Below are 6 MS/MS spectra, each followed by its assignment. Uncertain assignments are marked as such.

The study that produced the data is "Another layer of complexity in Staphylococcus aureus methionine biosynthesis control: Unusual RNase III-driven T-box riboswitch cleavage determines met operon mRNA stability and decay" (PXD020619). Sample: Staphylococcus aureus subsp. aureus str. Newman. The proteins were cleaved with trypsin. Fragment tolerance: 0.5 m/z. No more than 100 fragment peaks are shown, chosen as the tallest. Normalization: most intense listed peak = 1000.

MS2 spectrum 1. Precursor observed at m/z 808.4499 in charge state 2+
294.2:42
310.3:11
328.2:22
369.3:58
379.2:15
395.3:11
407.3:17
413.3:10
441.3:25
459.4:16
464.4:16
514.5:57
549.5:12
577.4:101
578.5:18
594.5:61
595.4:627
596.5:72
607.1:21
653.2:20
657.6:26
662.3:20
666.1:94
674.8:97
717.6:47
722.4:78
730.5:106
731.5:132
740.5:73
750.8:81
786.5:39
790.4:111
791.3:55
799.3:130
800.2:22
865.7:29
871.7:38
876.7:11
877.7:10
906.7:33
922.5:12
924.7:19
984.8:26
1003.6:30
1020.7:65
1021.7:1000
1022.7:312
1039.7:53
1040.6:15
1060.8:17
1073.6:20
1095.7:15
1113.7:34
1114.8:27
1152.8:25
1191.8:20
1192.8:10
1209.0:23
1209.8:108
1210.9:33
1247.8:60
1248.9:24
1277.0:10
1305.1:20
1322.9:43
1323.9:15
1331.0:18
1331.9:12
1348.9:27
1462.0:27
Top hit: VGHIGLYR(+10)DPETLK(+8) (confidence 0.99)
Modified residues: a heavy SILAC label on R8 and a heavy SILAC label on K14
Peak identities: [(369.3, "y3"), (595.4, "y5"), (1039.7, "y8"), (1152.8, "y9"), (1209.8, "y10"), (1322.9, "y11"), (730.5, "y12 2+"), (294.2, "b3"), (577.4, "b6"), (740.5, "b7"), (906.7, "b8"), (1021.7, "b9"), (1247.8, "b11"), (1348.9, "b12"), (674.8, "b12 2+"), (1462.0, "b13"), (731.5, "b13 2+"), (1003.6, "b9-H2O"), (666.1, "b12-H2O 2+"), (799.3, "p-H2O 2+"), (596.5, "y5 iso1"), (1022.7, "b9 iso1"), (1040.6, "y8 iso1"), (1210.9, "y10 iso1"), (1248.9, "b11 iso1"), (1323.9, "y11 iso1")]

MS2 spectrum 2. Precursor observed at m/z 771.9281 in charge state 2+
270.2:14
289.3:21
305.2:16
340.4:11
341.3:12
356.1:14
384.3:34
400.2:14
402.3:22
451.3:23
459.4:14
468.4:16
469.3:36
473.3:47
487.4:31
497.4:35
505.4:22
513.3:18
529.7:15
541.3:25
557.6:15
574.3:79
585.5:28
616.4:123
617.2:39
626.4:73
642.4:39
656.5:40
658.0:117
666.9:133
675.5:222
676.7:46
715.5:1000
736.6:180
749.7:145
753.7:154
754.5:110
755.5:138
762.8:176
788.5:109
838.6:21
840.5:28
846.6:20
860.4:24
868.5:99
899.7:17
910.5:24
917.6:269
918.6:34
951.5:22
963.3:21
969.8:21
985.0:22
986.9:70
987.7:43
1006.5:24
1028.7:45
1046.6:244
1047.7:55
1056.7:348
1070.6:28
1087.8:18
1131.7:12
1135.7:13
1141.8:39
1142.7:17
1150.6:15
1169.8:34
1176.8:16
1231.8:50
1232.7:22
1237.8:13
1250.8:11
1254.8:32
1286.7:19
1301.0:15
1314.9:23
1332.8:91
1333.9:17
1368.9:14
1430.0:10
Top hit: IPTK(cam)EEITTAINR (confidence 0.90)
Modified residues: carbamidomethylation on K4
Peak identities: [(289.3, "y2"), (402.3, "y3"), (473.3, "y4"), (574.3, "y5"), (675.5, "y6"), (788.5, "y7"), (917.6, "y8"), (1046.6, "y9"), (1231.8, "y10"), (616.4, "y10 2+"), (1332.8, "y11"), (666.9, "y11 2+"), (715.5, "y12 2+"), (497.4, "b4"), (626.4, "b5"), (755.5, "b6"), (868.5, "b7"), (1070.6, "b9"), (1141.8, "b10"), (1254.8, "b11"), (384.3, "y3-H2O"), (1028.7, "y9-H2O"), (1314.9, "y11-H2O"), (658.0, "y11-H2O 2+"), (469.3, "a4"), (762.8, "p-H2O 2+"), (676.7, "y6 iso1"), (918.6, "y8 iso1"), (1047.7, "y9 iso1"), (1142.7, "b10 iso1"), (1232.7, "y10 iso1"), (1333.9, "y11 iso1")]

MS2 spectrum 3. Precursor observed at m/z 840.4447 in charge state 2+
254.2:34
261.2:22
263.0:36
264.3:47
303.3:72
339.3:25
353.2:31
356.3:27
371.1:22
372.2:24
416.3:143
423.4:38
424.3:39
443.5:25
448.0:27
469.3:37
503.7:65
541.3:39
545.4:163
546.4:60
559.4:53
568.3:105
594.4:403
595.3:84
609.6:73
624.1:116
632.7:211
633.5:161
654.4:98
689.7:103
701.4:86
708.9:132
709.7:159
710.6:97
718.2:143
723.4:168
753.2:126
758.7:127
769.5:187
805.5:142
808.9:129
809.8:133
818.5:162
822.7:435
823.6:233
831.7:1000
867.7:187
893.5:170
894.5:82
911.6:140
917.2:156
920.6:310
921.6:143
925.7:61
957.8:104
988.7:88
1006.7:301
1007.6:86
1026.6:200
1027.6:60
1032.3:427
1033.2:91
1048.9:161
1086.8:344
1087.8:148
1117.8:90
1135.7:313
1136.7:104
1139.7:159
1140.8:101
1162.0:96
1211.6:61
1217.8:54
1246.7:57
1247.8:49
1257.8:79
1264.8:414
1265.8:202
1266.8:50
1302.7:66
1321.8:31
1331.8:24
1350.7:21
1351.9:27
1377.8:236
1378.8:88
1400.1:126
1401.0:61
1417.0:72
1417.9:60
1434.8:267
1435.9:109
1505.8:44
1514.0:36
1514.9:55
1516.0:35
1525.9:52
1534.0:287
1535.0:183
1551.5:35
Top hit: unassigned

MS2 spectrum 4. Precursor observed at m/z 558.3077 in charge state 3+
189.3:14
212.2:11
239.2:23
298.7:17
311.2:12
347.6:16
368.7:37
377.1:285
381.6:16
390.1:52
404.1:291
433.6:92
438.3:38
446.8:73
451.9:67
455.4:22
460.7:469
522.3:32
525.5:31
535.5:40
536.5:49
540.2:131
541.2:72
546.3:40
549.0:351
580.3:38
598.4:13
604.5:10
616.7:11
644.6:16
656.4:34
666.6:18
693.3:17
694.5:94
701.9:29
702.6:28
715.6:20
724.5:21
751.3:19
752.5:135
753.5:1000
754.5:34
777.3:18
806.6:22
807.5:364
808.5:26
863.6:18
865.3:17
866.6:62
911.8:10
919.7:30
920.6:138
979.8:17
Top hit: AR(+10)AAAENIIPNSTGAAK(+8) (confidence 0.90)
Modified residues: a heavy SILAC label on R2 and a heavy SILAC label on K17
Peak identities: [(455.4, "y5"), (656.4, "y7"), (753.5, "y8"), (377.1, "y8 2+"), (866.6, "y9"), (433.6, "y9 2+"), (580.3, "b6"), (694.5, "b7"), (807.5, "b8"), (404.1, "b8 2+"), (920.6, "b9"), (460.7, "b9 2+"), (724.5, "b15 2+"), (438.3, "y5-NH3"), (451.9, "b9-H2O 2+"), (715.6, "b15-H2O 2+"), (754.5, "y8 iso1"), (808.5, "b8 iso1")]

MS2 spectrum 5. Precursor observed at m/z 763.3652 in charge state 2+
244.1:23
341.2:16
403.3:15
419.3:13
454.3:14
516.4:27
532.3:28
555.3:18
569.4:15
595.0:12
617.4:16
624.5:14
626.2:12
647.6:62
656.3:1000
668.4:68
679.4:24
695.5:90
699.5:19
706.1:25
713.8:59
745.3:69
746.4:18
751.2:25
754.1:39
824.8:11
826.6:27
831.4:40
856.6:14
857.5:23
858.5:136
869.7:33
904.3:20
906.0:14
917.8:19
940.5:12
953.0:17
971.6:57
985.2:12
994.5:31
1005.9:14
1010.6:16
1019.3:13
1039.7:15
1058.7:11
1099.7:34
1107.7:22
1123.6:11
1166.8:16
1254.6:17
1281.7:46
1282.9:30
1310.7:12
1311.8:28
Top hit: VDPDQLYYLM(ox)SR(+10) (confidence 0.99)
Modified residues: oxidation on M10 and a heavy SILAC label on R12
Peak identities: [(419.3, "y3"), (532.3, "y4"), (695.5, "y5"), (858.5, "y6"), (971.6, "y7"), (1099.7, "y8"), (1311.8, "y10"), (656.3, "y10 2+"), (713.8, "y11 2+"), (668.4, "b6"), (831.4, "b7"), (994.5, "b8"), (1107.7, "b9"), (647.6, "y10-H2O 2+")]

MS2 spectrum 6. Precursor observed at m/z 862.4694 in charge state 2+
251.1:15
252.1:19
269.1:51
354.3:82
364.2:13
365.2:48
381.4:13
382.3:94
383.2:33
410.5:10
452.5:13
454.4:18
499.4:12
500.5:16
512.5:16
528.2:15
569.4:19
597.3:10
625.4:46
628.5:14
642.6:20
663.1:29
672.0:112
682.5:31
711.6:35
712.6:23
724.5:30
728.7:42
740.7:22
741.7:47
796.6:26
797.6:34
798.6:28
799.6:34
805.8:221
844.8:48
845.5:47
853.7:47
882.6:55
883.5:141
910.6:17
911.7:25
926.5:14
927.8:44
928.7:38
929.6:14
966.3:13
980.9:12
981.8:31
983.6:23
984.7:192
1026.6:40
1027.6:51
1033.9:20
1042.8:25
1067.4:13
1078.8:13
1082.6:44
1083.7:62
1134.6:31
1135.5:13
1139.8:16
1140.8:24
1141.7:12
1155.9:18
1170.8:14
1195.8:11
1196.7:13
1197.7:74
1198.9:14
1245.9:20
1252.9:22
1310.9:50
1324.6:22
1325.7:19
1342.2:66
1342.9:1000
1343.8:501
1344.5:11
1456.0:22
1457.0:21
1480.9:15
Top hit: NPGIPYTVSIIDEAVK(+8) (confidence 0.95)
Modified residues: a heavy SILAC label on K16
Peak identities: [(454.4, "y4"), (682.5, "y6"), (882.6, "y8"), (1082.6, "y10"), (1342.9, "y12"), (672.0, "y12 2+"), (728.7, "y13 2+"), (805.8, "y15 2+"), (269.1, "b3"), (382.3, "b4"), (365.2, "b4-NH3"), (625.4, "b6-NH3"), (354.3, "a4"), (383.2, "b4 iso1"), (1343.8, "y12 iso1")]